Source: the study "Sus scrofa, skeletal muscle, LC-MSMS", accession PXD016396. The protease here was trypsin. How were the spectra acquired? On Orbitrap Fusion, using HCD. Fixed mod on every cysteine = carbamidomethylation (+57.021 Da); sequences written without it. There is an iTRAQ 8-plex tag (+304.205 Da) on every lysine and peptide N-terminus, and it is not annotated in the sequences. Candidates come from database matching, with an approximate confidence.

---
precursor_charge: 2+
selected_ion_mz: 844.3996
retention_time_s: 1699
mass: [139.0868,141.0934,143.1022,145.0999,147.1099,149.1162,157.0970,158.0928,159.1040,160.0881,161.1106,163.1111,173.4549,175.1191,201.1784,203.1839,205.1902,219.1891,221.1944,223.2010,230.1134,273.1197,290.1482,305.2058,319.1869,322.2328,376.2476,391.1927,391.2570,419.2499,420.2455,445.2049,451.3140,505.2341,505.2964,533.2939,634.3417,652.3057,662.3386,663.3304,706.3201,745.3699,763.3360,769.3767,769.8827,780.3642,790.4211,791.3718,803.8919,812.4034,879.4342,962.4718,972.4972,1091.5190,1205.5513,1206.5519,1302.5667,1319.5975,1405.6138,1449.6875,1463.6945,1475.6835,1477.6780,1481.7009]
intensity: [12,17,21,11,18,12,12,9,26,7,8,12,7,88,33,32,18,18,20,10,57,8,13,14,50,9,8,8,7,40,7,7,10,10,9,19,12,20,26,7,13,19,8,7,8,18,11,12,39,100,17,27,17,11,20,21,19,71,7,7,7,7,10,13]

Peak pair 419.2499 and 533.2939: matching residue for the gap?
The residue matching the gap of 114.0440 is asparagine (N), residue mass 114.0429.

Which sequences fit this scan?
NNEM[+15.9949]VQFNTDR
Estimated probability: 99%

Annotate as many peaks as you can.
- parent-CH4SO++, 812.4034
- y1, 175.1191
- b1, 419.2499
- y8-CH4SO, 962.4718
- b3, 662.3386
- y10-CH4SO iso1, 1206.5519
- y10-CH4SO, 1205.5513
- y5, 652.3057
- b2, 533.2939
- y6, 780.3642
- y7, 879.4342
- y2, 290.1482
- b4-H2O, 791.3718
- a3, 634.3417
- y4, 505.2341
- y1-NH3, 158.0928
- a2, 505.2964
- y6-NH3, 763.3360
- y3, 391.1927
- y2-NH3, 273.1197
- a1, 391.2570
- b10-CH4SO, 1449.6875

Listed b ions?
b1, b2 and b3.

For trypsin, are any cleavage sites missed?
There are none.